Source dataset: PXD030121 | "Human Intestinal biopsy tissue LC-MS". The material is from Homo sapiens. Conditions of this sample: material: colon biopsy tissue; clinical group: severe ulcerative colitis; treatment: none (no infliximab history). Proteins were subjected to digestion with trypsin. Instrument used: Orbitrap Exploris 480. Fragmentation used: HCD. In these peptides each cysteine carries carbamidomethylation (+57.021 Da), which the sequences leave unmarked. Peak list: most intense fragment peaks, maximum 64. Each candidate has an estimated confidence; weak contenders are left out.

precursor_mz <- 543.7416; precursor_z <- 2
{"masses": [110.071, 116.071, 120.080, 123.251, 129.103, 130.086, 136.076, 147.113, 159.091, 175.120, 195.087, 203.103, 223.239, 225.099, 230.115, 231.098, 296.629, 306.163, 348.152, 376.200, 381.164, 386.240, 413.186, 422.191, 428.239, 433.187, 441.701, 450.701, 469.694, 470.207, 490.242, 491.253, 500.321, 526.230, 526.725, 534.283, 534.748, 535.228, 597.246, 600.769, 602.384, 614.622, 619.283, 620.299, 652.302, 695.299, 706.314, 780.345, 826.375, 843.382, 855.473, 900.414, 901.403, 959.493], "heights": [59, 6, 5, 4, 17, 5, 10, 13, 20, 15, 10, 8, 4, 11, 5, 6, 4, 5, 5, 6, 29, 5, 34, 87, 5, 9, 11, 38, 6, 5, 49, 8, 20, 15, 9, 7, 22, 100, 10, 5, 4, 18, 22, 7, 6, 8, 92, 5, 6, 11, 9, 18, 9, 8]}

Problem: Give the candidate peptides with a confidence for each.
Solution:
1. WGHSEPSMR	almost certain

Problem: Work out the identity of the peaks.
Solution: 535.228 precursor-NH3^2; 706.314 y6; 422.191 y7^2; 110.071 immonium H; 490.242 y4; 450.701 y8^2; 413.186 y7-H2O^2; 381.164 b3; 619.283 y5; 159.091 immonium W; 900.414 y8; 175.120 y1; 843.382 y7; 441.701 y8-H2O^2; 225.099 int. HS; 195.087 int. GH; 597.246 b5; 306.163 y2

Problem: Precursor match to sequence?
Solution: We calculate m/z 543.7429, so the error is -2.4 ppm.

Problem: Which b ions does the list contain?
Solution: b3 and b5.

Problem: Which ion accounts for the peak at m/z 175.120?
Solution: m/z 175.120 is assigned as y1, that is, the last residue (R), charge 1+.

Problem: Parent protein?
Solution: 5'-3' exonuclease PLD3 (PLD3, Q8IV08), residues 367 to 375.